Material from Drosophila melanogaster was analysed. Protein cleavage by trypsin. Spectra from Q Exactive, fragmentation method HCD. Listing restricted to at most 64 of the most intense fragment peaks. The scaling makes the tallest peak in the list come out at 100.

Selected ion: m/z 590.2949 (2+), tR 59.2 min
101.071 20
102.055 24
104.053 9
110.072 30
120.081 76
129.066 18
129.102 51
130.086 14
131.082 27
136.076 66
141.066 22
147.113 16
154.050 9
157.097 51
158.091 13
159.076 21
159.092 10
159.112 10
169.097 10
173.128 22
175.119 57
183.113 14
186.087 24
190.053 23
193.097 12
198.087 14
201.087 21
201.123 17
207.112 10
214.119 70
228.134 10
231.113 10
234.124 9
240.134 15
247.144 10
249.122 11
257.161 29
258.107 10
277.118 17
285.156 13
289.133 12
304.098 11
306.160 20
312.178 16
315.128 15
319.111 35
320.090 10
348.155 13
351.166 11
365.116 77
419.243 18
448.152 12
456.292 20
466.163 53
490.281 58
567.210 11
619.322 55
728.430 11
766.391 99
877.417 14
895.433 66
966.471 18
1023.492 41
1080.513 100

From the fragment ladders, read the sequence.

The precursor at m/z 590.2949, charge 2+, has a neutral mass of 1178.575 Da.

y-ion series, C-terminus onward, starting at 19.018 (water plus a proton):
y1 175.119: +156.101 = R
y2 306.160: +131.041 = M
y3 419.243: +113.083 = L/I
y4 490.281: +71.038 = A
y5 619.322: +129.041 = E
y6 766.391: +147.069 = F
y7 895.433: +129.042 = E
y8 966.471: +71.038 = A
y9 1023.492: +57.021 = G
y10 1080.513: +57.021 = G
What remains between the final y ion and the whole peptide (MH+)? 99.07 = V

b series (read from the N-terminus; start 1.007, a proton):
b? 157.097: +156.090 = maybe R, or G + V; order not shown
b? 214.119: +57.022 = G
b? 285.156: +71.037 = A

Record: peptide VGGAEFEALMR, matched; mass 1178.575 Da, calculated. Note that the steps do not separate L from I.

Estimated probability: 0.99
Fragment assignments:
101.071,internal GA-28
102.055,E immonium
104.053,M immonium
120.081,F immonium
129.066,internal GA
129.102,a2
157.097,b2
158.091,y1-17
175.119,y1
186.087,internal GGA
201.087,internal AE
214.119,b3
249.122,internal EF-28
257.161,a4
258.107,internal GAE
277.118,internal EF
285.156,b4
289.133,y2-17
306.160,y2
315.128,internal GGAE
348.155,internal AEF
419.243,y3
490.281,y4
619.322,y5
766.391,y6
877.417,y7-18
895.433,y7
966.471,y8
1023.492,y9
1080.513,y10